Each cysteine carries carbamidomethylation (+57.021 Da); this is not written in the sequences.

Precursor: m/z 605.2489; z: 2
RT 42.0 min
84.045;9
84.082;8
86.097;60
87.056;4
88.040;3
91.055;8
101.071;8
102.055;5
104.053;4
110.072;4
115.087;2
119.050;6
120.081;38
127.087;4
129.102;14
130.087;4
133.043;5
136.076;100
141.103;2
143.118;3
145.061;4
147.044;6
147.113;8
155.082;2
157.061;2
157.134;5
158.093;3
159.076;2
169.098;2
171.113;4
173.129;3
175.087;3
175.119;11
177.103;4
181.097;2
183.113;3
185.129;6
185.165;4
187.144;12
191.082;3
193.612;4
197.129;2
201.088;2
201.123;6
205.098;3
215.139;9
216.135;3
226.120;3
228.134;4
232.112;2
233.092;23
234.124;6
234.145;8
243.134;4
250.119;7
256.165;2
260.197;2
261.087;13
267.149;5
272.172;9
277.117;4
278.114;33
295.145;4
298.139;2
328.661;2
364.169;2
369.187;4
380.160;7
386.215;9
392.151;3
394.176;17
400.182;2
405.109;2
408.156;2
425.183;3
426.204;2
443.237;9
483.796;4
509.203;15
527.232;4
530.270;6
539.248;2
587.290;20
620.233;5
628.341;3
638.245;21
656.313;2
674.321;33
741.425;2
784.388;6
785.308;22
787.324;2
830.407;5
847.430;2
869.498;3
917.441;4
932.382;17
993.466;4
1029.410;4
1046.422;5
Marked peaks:
ion	m/z
y1 +K	147.113
y2 +S	234.145
y3 +C	394.176
y4 +D	509.203
y5 +E	638.245
y6 +F	785.308
y7 +F	932.382
y8 +N	1046.422
b2 +YN	278.114
b3 +F	425.183
y1-H2O	129.102
y1-NH3	130.087
y2-H2O	216.135
y5-H2O	620.233
b2-NH3	261.087
b3-NH3	408.156
a2	250.119
FF-CO internal	267.149
FE internal	277.117
FF internal	295.145
EDC internal	405.109
immonium E-H2O	84.045
immonium K-NH3	84.082
immonium N	87.056
immonium D	88.040
immonium E	102.055
immonium F	120.081
immonium C(cam)	133.043
immonium Y	136.076
Match: YNFFEDCSK (confidence 99%)
Formula: C54H72N12O18S; Theoretical neutral mass: 1208.4808 Da; Mass error: +2.0 ppm; Matched intensity: 48%; Cleavages seen: 8 of 8; Measured neutral mass: 1208.483 Da; Stretches of unproven order: none
Likely also present: LAAENGLDLSGVSGSGPGGR, charge 3, m/z 605.31; its peaks: y1 175.119, b2 185.129, b3 256.165, y4 386.215, y5 443.237, y6 530.270, y7 587.290, y8 674.321, b8 784.388, y10 830.407, y11 917.441

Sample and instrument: Digested with trypsin. The experiment used HCD for fragmentation.